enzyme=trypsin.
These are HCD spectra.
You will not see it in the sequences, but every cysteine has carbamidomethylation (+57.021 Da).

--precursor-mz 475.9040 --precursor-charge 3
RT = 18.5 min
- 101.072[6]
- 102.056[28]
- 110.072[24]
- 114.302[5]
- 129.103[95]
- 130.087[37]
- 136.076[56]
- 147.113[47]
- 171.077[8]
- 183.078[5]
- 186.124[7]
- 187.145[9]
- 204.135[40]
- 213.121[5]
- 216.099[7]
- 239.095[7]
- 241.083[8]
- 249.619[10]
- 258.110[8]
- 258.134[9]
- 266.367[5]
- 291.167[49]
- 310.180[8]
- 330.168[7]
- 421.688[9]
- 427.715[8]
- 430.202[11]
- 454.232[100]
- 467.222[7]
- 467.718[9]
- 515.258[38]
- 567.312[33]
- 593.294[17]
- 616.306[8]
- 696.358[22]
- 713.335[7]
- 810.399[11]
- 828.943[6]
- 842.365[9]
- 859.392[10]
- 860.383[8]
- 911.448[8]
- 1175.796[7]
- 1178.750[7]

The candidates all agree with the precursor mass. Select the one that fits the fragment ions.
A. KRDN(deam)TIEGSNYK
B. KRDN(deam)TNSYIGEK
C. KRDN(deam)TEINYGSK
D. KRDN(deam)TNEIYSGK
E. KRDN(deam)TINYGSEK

Answer: D
b and y ions matched to peaks: 7 for A, 7 for B, 8 for C, 13 for D and 6 for E.

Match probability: 99%
Identified fragments: 102.06 = immonium E, 129.10 = y1-H2O, 130.09 = y1-NH3, 136.08 = immonium Y, 147.11 = y1, 186.12 = y2-H2O, 204.14 = y2, 216.10 = internal TN, 249.62 = b4-NH3 2+, 258.13 = b4 2+, 291.17 = y3, 421.69 = b7-NH3 2+, 430.20 = b7 2+, 454.23 = y4, 515.26 = b4, 567.31 = y5, 616.31 = b5, 696.36 = y6, 810.40 = y7, 842.37 = b7-NH3, 859.39 = b7, 911.45 = y8